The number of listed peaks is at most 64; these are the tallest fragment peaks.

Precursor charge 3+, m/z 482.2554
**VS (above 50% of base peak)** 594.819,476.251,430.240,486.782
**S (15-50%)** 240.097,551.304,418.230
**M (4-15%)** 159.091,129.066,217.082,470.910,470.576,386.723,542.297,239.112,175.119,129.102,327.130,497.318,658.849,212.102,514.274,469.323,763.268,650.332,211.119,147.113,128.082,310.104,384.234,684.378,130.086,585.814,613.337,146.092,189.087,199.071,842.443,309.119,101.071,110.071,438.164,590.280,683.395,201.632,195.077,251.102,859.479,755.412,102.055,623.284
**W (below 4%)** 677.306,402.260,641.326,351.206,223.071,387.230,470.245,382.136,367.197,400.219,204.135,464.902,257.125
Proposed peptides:
* QQSEISAAVERAR, 0.99
Modified residues: none | Formula: C58H101N21O22 | Calculated mass: 1443.7430 Da | Matched intensity: 70% | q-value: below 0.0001 | From protein: Protein PRRC2C (Prrc2c, Q3TLH4) | Protein's organism: Mus musculus | Stretches of unproven order: A8-E10, R11-A12
Fragment matches: a1 101.07 | immonium E 102.06 | y1 175.12 | internal SE-28 189.09 | internal SE-18 199.07 | y3^2 201.63 | internal SE 217.08 | b2-18 239.11 | b2-17 240.10 | b2 257.13 | b3-17 327.13 | y6^2 351.21 | y7^2 386.72 | y3 402.26 | y8^2 430.24 | precursor-18^3 476.25 | y9^2 486.78 | y4-17 514.27 | y10-18^2 542.30 | y10^2 551.30 | y11-18^2 585.81 | y11^2 594.82 | y5-17 613.34 | y12-17^2 650.33 | y12^2 658.85 | y6-18 683.40 | y6-17 684.38 | y7-17 755.41 | y8-17 842.44 | y8 859.48

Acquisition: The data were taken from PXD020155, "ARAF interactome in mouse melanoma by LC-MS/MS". The sample was taken from Mus musculus. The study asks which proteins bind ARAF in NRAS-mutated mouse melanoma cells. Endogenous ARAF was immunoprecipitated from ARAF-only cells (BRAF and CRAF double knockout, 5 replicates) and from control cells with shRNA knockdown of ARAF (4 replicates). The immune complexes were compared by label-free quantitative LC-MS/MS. Sample details: strain: NRAS-mutated mouse melanoma cells; material: cultured melanoma cells; medium: HAM F-12 with 10% fetal bovine serum; extract: anti-ARAF immunoprecipitation, on-bead tryptic digest. Peptides were generated by digestion with trypsin. The instrument in this experiment was Q Exactive HF-X; ions were fragmented by HCD.